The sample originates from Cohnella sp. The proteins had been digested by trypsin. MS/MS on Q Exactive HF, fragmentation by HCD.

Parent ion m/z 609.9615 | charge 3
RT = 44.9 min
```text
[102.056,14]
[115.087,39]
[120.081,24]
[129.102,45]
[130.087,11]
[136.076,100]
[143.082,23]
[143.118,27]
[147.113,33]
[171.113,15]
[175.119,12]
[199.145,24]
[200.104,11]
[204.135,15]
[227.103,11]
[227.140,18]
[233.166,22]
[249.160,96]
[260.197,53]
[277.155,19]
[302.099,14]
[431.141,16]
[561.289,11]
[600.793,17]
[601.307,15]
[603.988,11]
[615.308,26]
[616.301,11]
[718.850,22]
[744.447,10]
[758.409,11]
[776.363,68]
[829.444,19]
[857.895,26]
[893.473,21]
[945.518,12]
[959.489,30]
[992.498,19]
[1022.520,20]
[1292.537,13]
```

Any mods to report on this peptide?
No, nothing to report.

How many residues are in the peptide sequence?
The peptide has 16 residues.

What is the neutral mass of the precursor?
In daltons, 1826.863, from (m/z − 1.00728) × 3.

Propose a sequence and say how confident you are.
LYDGEEVEGFKDADLK (almost certain)

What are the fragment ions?
| m/z | ion |
|---|---|
| 102.06 | imm. E |
| 120.08 | imm. F |
| 129.10 | y1-H2O |
| 130.09 | y1-NH3 |
| 136.08 | imm. Y |
| 147.11 | y1 |
| 249.16 | a2 |
| 260.20 | y2 |
| 277.16 | b2 |
| 302.10 | int. DGE |
| 431.14 | int. DGEE |
| 561.29 | y5 |
| 718.85 | y13^2+ |
| 776.36 | y14^2+ |
| 857.90 | y15^2+ |
| 893.47 | y8 |
| 1022.52 | y9 |

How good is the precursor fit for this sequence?
theoretical_mz=609.9598; error=+2.9 ppm.

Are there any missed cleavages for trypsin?
Missed sites: 1, after K11.

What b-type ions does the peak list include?
b2.